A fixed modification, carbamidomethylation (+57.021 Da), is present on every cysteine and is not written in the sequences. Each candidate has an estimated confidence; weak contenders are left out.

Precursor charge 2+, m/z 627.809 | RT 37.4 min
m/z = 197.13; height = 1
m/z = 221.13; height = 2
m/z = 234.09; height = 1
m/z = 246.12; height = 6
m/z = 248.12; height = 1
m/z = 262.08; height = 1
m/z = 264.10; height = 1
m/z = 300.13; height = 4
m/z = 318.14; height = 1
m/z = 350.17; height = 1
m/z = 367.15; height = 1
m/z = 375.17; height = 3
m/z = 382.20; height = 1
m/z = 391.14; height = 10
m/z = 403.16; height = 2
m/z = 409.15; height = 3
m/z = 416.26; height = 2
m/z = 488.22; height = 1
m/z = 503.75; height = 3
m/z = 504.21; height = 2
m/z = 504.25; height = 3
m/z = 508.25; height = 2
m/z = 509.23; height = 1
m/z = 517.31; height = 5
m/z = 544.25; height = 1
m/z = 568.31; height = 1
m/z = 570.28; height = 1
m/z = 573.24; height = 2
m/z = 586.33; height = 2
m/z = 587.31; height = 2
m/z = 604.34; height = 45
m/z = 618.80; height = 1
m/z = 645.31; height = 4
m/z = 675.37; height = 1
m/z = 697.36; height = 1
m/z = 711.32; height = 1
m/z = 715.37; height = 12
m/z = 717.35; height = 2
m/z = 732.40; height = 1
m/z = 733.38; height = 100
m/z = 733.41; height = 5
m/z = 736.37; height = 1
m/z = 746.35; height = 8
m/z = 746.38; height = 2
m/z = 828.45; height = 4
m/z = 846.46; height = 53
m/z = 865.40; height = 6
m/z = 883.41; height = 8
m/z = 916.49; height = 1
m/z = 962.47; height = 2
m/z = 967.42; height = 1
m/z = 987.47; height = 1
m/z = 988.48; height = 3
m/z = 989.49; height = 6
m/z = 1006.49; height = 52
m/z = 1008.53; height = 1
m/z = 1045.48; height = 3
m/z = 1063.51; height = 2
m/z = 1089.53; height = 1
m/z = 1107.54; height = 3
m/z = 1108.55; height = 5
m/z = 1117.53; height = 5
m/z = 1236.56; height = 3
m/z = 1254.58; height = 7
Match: FTCIESTQLR (0.99)
Chemical formula: C53H87N15O18S; Monoisotopic mass: 1253.6074 Da; Backbone bonds with an ion: 8 of 9; Source protein: coagulation factor Xa (f10, A0A8C9ZBL3); Residues: 393-402; Precursor neutral mass: 1253.603 Da
Matched peaks: 221.13 a2 | 234.09 int TC-CO | 262.08 int TC | 375.17 int TCI | 391.14 b3-H2O | 403.16 int CIE | 409.15 b3 | 416.26 y3 | 503.75 y8^2+ | 504.21 int TCIE | 504.25 y8^2+ 13C | 517.31 y4 | 586.33 y5-H2O | 587.31 y5-NH3 | 604.34 y5 | 618.80 precursor-H2O^2+ | 715.37 y6-H2O | 733.38 y6 | 828.45 y7-H2O | 846.46 y7 | 967.42 b8 | 988.48 y8-H2O | 1006.49 y8 | 1089.53 y9-H2O | 1107.54 y9

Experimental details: Peptides were produced with trypsin as the protease. Instrument used: timsTOF Pro.